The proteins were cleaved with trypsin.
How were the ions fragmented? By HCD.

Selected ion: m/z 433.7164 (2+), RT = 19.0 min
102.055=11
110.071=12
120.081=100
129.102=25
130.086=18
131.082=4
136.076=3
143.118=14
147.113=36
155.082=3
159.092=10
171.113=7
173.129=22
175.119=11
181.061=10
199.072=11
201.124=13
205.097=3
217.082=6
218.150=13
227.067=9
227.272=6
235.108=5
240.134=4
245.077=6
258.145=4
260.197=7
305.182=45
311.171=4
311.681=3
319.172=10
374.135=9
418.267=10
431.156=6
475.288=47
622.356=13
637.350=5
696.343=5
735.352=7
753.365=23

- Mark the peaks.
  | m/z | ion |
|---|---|
| 147.113 | y1 +K |
| 218.150 | y2 +A |
| 305.182 | y3 +S |
| 418.267 | y4 +I |
| 475.288 | y5 +G |
| 622.356 | y6 +F |
| 311.681 | y6^2 |
| 245.077 | b2 +ED |
| 129.102 | y1-H2O |
| 130.086 | y1-NH3 |
| 201.124 | y2-NH3 |
| 227.067 | b2-H2O |
| 374.135 | b3-H2O |
| 431.156 | b4-H2O |
| 102.055 | a1 |
| 217.082 | a2 |
| 143.118 | internal GI-CO |
| 171.113 | internal GI |
| 205.097 | internal FG |
| 240.134 | internal GIS-H2O |
| 258.145 | internal GIS |
| 120.081 | immonium F |

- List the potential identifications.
  EDFGISAK (0.99)

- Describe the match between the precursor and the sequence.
  Expected m/z 433.7164; deviation +0.1 ppm.

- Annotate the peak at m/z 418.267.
  The identity of the m/z 418.267 peak is y4: the last 4 residues (ISAK), charge 1+.